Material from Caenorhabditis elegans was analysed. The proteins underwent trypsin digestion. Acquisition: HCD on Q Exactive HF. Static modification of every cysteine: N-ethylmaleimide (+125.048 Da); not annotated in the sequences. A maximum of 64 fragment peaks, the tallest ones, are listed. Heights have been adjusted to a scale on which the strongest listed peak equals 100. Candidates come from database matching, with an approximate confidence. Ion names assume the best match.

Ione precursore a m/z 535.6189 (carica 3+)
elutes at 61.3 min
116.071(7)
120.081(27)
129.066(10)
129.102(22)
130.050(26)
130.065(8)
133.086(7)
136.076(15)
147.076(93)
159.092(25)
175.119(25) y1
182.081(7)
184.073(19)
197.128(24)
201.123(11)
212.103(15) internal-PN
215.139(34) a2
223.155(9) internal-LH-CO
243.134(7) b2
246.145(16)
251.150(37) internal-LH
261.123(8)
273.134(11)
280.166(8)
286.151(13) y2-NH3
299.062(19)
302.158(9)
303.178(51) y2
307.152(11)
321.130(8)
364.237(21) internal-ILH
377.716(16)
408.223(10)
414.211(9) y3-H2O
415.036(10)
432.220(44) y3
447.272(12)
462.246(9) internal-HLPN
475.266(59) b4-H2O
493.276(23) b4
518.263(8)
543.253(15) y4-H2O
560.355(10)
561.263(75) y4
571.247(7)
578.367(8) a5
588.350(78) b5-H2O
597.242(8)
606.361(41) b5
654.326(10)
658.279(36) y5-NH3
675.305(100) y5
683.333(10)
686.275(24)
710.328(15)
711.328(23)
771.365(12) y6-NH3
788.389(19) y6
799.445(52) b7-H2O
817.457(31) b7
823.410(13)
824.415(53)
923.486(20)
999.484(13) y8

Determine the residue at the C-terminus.
That is arginine (R).

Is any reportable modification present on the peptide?
Nope.

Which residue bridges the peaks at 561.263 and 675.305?
The interval measures 114.042 and matches asparagine (N), residue mass 114.043.

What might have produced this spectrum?
EILHLPNLNEEQR
Conf.: confident
Runners-up: none found